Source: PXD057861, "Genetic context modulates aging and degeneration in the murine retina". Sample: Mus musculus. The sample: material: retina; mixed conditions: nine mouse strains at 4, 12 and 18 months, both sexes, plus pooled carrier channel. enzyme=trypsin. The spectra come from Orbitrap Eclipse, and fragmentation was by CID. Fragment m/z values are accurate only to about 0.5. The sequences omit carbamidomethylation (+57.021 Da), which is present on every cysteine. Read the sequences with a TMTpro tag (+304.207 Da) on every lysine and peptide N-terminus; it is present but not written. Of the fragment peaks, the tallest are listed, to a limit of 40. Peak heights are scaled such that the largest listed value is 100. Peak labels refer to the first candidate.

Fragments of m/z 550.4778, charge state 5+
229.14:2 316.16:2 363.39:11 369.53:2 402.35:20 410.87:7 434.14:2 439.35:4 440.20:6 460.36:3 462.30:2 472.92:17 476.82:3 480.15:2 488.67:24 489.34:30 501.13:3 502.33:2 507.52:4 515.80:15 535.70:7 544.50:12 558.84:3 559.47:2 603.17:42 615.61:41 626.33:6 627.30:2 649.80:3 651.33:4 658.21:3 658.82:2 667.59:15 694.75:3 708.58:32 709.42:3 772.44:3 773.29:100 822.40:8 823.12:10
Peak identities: 626.33: y4; 410.87: y6^2; 460.36: y7^2; 488.67: y8^2; 603.17: y10^2; 402.35: y10^3; 667.59: y11^2; 558.84: b7^2; 615.61: b8^2; 773.29: b10^2; 822.40: b11^2; 708.58: b9^2 or b16^3; 627.30: y4 isotope
Suggested sequence: YPGDHELLWEVEGVGHWHQR - 0.99
PTMs: only the fixed ones
Chemical formula: C120[13C]7H179N33[15N]2O34
Error: -0.1 ppm
Backbone bonds with an ion: 9 of 19
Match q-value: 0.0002
Species: Mus musculus
Measured neutral mass: 2747.353 Da
Order taken from the database: Y1-L7, G15-H16, W17-R20